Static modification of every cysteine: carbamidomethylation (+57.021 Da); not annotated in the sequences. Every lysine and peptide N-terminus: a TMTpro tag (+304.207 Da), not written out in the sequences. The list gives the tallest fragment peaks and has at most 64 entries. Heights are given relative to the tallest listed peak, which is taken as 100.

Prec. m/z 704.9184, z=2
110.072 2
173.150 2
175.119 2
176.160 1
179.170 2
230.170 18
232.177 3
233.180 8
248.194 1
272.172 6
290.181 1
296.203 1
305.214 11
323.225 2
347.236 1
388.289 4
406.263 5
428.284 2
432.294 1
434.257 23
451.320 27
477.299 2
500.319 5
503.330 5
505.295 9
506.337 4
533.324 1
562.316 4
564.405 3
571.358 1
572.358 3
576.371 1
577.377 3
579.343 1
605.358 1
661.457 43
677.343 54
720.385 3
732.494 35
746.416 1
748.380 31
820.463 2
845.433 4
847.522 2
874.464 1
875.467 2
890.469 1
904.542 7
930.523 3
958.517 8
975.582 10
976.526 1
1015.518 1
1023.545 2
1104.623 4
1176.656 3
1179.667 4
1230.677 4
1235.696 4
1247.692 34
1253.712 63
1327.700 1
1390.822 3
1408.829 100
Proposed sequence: EAGDAPLK (firm)
PTMs: only the fixed ones; Theoretical neutral mass: 1407.8219 Da; Cleavages seen: 7 of 7; Protein: Filamin-B isoform X1 (FLNB, A0A9F2NB81); Species: Python bivittatus; Order not fixed by the main ion series: none
Peak assignments:
- 305.214: tag ion
- 406.263: a1
- 434.257: b1
- 451.320: y1
- 477.299: a2
- 505.295: b2
- 562.316: b3
- 564.405: y2
- 661.457: y3
- 677.343: b4
- 720.385: a5
- 732.494: y4
- 748.380: b5
- 845.433: b6
- 847.522: y5
- 904.542: y6
- 930.523: a7
- 958.517: b7
- 975.582: y7
- 1408.829: prec

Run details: The sample originates from Python bivittatus. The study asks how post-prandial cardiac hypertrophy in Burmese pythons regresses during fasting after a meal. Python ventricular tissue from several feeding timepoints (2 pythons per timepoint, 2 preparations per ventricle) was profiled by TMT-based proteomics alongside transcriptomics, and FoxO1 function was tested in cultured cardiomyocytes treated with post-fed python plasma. Sample conditions: material: heart ventricle tissue; mixed: pooled feeding timepoints (TMT multiplex). Enzyme used for proteolysis: trypsin. The data come from Q Exactive HF-X. These are deconvoluted peaks, so an ion of higher charge, the precursor included, can appear at its 1+ m/z.